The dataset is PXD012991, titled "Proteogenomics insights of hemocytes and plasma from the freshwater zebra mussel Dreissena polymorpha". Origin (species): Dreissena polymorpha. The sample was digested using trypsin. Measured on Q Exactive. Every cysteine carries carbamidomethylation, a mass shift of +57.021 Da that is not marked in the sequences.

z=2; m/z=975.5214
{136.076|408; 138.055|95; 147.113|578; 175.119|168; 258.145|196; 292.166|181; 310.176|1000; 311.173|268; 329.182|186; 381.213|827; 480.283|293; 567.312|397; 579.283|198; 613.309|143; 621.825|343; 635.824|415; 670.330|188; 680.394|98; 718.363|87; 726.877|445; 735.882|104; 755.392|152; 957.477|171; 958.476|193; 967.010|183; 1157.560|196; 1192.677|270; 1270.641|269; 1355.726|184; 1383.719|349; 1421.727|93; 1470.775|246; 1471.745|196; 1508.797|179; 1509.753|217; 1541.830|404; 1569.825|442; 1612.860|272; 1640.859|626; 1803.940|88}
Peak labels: 136.076 = immonium Y | 147.113 = y1 | 258.145 = int. SVA | 292.166 = y2-H2O | 310.176 = y2 | 311.173 = b4-H2O | 329.182 = b4 | 381.213 = y3 | 480.283 = y4 | 567.312 = y5 | 579.283 = b11++ | 635.824 = b12++ | 680.394 = y6 | 726.877 = b14-H2O++ | 735.882 = b14++ | 967.010 = parent-NH3++ | 1157.560 = b11 | 1192.677 = y10 | 1270.641 = b12 | 1355.726 = a13 | 1383.719 = b13 | 1421.727 = y12 | 1470.775 = b14 | 1541.830 = a15 | 1569.825 = b15 | 1612.860 = a16 | 1640.859 = b16 | 1803.940 = b17
Best hit: LGGTLSNDERNLLSVAYK (99%)
Modified residues: none | Theoretical neutral mass: 1949.0218 Da | Explained intensity: 81% | Precursor neutral mass: 1949.028 Da | Order not shown by the fragments: L1-T4, L5-S6, N7-D8, E9-N11